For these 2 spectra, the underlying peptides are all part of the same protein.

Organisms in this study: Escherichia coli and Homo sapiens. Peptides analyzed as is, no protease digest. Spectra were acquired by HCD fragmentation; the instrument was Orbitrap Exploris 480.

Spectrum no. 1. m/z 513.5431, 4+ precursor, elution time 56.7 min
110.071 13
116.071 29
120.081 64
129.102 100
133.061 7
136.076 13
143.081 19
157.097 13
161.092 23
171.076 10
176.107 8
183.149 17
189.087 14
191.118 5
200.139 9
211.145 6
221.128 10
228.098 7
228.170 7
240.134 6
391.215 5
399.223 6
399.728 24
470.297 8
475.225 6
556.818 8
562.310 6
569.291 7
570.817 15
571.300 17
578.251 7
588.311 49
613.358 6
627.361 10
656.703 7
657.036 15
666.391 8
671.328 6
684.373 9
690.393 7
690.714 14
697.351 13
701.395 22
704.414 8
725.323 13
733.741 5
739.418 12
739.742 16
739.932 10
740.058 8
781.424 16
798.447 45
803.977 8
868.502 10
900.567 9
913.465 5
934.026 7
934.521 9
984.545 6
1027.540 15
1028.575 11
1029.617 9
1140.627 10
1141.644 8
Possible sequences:
  VKELKENGELLPILRGEN (confidence 98%)
Matched peaks: 133.061 (y1) | 211.145 (b2-NH3) | 228.170 (b2) | 391.215 (y7-NH3(2+)) | 399.728 (y7(2+)) | 470.297 (b4) | 475.225 (y4) | 562.310 (b10-NH3(2+)) | 570.817 (b10(2+)) | 588.311 (y5) | 627.361 (b11(2+)) | 666.391 (int. PILRGE) | 684.373 (y6-NH3) | 701.395 (y6) | 781.424 (y7-NH3) | 798.447 (y7) | 1027.540 (b9) | 1140.627 (b10)

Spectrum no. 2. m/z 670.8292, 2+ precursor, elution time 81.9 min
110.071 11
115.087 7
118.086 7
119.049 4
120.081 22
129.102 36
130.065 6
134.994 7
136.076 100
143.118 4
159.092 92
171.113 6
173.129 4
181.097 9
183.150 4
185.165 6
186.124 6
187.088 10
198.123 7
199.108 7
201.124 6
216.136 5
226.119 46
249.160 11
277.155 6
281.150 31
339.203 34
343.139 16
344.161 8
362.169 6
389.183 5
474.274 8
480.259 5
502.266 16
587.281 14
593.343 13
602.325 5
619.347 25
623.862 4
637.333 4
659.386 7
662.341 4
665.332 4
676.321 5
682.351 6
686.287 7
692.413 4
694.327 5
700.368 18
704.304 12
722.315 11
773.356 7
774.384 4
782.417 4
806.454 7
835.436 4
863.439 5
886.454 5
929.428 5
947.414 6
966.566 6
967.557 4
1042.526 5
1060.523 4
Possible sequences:
  SSWPTYPQLYV (confidence 99%)
Matched peaks: 118.086 (y1) | 136.076 (immonium Y) | 159.092 (immonium W) | 171.113 (int. PT-CO) | 181.097 (int. PT-H2O) | 198.123 (int. PQ-CO) | 199.108 (int. PT) | 226.119 (int. PQ) | 249.160 (int. LY-CO) | 277.155 (int. LY) | 281.150 (y2) | 339.203 (int. PQL) | 343.139 (b3-H2O) | 344.161 (int. PTY-H2O) | 362.169 (int. PTY) | 389.183 (int. YPQ) | 502.266 (int. YPQL) | 587.281 (int. PTYPQ) | 602.325 (y5-NH3) | 619.347 (y5) | 700.368 (int. PTYPQL) | 704.304 (b6-H2O) | 722.315 (b6) | 782.417 (y6)

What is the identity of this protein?
Glutaredoxin-3 (GLRX3, O76003, Homo sapiens).

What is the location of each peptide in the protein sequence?
SSWPTYPQLYV (195-205), VKELKENGELLPILRGEN (318-335).

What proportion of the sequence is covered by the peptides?
9% coverage, from 29 of 335 residues.